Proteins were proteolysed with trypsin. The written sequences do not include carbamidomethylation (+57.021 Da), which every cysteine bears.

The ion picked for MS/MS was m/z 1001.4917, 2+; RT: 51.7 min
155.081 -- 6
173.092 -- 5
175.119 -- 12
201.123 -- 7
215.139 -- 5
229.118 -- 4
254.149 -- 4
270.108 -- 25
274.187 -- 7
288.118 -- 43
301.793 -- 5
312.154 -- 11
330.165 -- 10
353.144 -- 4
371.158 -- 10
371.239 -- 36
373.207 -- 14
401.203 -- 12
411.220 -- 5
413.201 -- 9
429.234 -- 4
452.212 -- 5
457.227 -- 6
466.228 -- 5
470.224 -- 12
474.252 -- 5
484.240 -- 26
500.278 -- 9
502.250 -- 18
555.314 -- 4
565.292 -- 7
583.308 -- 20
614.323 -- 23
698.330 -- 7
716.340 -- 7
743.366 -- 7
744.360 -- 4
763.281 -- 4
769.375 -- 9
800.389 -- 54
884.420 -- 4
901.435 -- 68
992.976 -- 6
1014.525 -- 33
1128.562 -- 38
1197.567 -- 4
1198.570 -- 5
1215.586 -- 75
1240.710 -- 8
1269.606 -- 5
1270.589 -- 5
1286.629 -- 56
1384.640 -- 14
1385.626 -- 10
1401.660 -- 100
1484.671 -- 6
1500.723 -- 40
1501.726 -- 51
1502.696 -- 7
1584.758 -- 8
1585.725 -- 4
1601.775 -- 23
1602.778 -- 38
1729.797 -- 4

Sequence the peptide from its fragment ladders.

In neutral form, the 2+ precursor at m/z 1001.4917 has a mass of 2000.969 Da.

y ions: C-terminus first, starting mass water plus a proton (19.018):
y1 175.119: +156.101 = R
y2 274.187: +99.068 = V
y3 371.239: +97.052 = P
y4 500.278: +129.039 = E
y5 614.323: +114.045 = N
y6 743.366: +129.043 = E
y7 800.389: +57.023 = G
y8 901.435: +101.046 = T
y9 1014.525: +113.090 = L/I
y10 1128.562: +114.037 = N
y11 1215.586: +87.024 = S
y12 1286.629: +71.043 = A
y13 1401.660: +115.031 = D
y14 1500.723: +99.063 = V
y15 1601.775: +101.052 = T
From: last y ion; to: whole peptide (MH+); difference: 400.20 = a stretch of undetermined residues

Beginning at a proton (1.007), read the b ions from the N-terminus:
b2 173.092: +172.085 = a mass that would fit A + T
b3 288.118: +115.026 = D
b4 401.203: +113.085 = L/I
b5 502.250: +101.047 = T
b7 716.340: +214.090 = a mass that would fit D + V
b(n) 1502.696: +786.356 = a stretch of undetermined residues

Together the steps give [gap 172.085]DLTVDASNLTGENEPVR, with each open stretch written as its mass. Any L could be I.

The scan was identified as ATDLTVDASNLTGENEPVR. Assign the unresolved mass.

Gap 172.085 -> AT (172.085)
Whole peptide: calculated 2000.965 Da, measured 2000.969.

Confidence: 99%
Explained peaks: 155.081 b2-H2O, 173.092 b2, 175.119 y1, 201.123 internal TV, 215.139 internal LT, 229.118 internal DL, 270.108 b3-H2O, 274.187 y2, 288.118 b3, 312.154 internal TDL-H2O, 330.165 internal TDL, 371.239 y3, 373.207 a4, 401.203 b4, 429.234 internal DLTV, 474.252 a5, 484.240 b5-H2O, 500.278 y4, 502.250 b5, 583.308 b6-H2O, 614.323 y5, 698.330 b7-H2O, 716.340 b7, 743.366 y6, 769.375 b8-H2O, 800.389 y7, 901.435 y8, 992.976 parent-NH3 2+, 1014.525 y9, 1128.562 y10, 1198.570 y11-NH3, 1215.586 y11, 1269.606 y12-NH3, 1286.629 y12, 1384.640 y13-NH3, 1401.660 y13, 1484.671 b15-H2O, 1500.723 y14, 1501.726 y14 isotope, 1502.696 b15, 1584.758 y15-NH3, 1601.775 y15, 1602.778 y15 isotope